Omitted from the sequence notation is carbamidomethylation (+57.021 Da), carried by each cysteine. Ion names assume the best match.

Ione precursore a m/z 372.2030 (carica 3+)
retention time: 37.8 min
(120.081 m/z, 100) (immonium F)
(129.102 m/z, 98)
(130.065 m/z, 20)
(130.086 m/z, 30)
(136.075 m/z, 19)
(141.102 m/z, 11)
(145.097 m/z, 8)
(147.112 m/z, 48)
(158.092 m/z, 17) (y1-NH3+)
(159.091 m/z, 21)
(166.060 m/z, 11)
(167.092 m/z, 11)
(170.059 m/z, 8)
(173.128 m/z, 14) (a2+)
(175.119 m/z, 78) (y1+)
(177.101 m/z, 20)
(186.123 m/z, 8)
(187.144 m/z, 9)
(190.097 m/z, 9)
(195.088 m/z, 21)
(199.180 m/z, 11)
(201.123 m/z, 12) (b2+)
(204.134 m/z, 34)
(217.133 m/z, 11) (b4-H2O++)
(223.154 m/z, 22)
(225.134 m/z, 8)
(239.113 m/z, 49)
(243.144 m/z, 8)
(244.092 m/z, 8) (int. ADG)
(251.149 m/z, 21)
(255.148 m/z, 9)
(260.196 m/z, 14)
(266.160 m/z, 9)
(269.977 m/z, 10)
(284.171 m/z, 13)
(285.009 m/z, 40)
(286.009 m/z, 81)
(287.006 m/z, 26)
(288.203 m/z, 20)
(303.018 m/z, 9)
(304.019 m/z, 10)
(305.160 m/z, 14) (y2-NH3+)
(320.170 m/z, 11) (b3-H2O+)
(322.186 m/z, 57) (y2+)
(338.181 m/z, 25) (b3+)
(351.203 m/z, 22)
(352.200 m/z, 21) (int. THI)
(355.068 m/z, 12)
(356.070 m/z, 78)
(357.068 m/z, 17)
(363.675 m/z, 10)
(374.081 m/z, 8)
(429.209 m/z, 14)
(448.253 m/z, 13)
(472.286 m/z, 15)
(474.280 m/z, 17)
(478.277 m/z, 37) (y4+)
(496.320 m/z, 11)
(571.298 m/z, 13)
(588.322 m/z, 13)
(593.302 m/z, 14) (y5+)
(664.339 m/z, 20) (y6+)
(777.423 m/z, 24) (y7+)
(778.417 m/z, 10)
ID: VTHIADGVFR
Assignment confidence: 99%
Modifications: none
Chemical formula: C50H79N15O14
Bond coverage: 7 of 9
Species: Mus musculus

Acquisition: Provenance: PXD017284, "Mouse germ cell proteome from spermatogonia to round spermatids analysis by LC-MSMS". The sample derives from Mus musculus. The sample: material: male germ cells; fraction: fraction 4. Proteins were digested with trypsin. Fragmentation was carried out by HCD, with Q Exactive HF as the instrument.